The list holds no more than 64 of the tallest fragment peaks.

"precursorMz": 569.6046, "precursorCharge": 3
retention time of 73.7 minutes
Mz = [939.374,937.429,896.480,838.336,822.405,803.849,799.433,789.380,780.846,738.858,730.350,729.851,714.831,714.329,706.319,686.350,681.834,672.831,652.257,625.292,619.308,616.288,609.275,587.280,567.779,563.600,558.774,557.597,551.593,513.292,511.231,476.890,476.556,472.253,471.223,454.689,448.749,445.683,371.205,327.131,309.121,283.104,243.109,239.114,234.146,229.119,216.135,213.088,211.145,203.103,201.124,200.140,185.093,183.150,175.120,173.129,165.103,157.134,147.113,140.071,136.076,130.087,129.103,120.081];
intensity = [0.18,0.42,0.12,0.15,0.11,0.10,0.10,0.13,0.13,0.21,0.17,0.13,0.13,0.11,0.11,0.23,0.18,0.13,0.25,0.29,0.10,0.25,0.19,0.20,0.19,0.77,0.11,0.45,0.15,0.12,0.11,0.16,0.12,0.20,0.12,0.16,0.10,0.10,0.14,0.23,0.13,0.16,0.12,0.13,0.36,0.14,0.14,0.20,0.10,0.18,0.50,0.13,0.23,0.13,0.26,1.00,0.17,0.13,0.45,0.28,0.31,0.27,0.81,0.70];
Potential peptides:
  ETNLDSLPLVDTHSK, carrying a calcium ion in place of two protons (+37.947 Da) at an undetermined site (very likely)
From protein: Vimentin (VIM, P08670)
Protein positions: 425-439
Measured neutral mass: 1705.792 Da
Fragment annotation: y1-H2O (129.103), y1-NH3 (130.087), y1 (147.113), a2 (203.103), b2-H2O (213.088), y2-H2O (216.135), y2 (234.146), b3-H2O (327.131), y3 (371.205), y8^2 (448.749), y4 (472.253), parent-H2O^3 (563.600), y5 (587.280), y11-H2O^2 (616.288), y11^2 (625.292), y12-H2O^2 (672.831), y12^2 (681.834), y6 (686.350), y13-H2O^2 (729.851), y13-NH3^2 (730.350), y13^2 (738.858), b14^2 (780.846), y14^2 (789.380), y7 (799.433), y8 (896.480)

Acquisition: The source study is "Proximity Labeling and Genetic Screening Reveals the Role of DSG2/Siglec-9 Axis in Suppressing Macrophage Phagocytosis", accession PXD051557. The origin of the sample is Homo sapiens. The sample was digested using trypsin. Spectra were recorded on Q Exactive using HCD fragmentation.